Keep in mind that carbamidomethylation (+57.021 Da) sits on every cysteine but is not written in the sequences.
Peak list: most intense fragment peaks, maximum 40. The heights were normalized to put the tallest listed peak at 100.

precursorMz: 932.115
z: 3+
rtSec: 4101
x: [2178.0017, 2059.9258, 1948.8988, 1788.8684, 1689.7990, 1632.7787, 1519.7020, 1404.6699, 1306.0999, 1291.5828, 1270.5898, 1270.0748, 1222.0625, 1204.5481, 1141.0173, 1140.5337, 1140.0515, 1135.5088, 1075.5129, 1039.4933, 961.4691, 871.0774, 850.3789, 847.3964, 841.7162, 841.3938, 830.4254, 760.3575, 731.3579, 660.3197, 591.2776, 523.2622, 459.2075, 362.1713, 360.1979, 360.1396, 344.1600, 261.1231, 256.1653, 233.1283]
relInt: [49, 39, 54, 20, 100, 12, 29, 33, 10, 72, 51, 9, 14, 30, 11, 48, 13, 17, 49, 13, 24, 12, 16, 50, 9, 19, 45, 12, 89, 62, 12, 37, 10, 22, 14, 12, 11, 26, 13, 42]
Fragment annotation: {"y3": 360.1979, "y4": 523.2622, "y5": 660.3197, "y6": 731.3579, "y7": 830.4254, "y8": 961.4691, "y9": 1075.5129, "y10": 1204.5481, "y11": 1291.5828, "y12": 1404.6699, "y13": 1519.7020, "y13^2+": 760.3575, "y14": 1632.7787, "y15": 1689.7990, "y16": 1788.8684, "y17": 1948.8988, "y19": 2178.0017, "b3": 256.1653, "y18-NH3": 2059.9258, "internal PY-CO": 233.1283, "internal PY": 261.1231, "internal PYT-H2O": 344.1600, "internal PYT": 362.1713, "internal PYTTQ": 591.2776}
Proposed sequence: ALAPYTTQCVGIDLSENMVAHYNAR
Conf.: 0.99
Not ruled out: nothing close
Mods: only the fixed ones
Calculated monoisotopic mass: 2793.3214 Da
Matched intensity: 74%
Cleavages seen: 17 of 24
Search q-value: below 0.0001
Protein match: S-adenosyl-L-methionine-dependent methyltransferase (SMACR_06796, A0A8S8ZM04)
Measured neutral mass: 2793.323 Da
Order taken from the database: A1-A3, P4-T6, T7-Q8, N23-R25

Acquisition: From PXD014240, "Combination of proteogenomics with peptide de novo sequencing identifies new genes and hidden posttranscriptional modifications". Biological source: Sordaria macrospora. Sample conditions: strain: R19027 (wild type); genotype: wild type; genome: PRJNA391581; material: mycelium; time: 7 days; medium: BMM liquid medium; method: trypsin digestion, pH 8. enzyme=trypsin.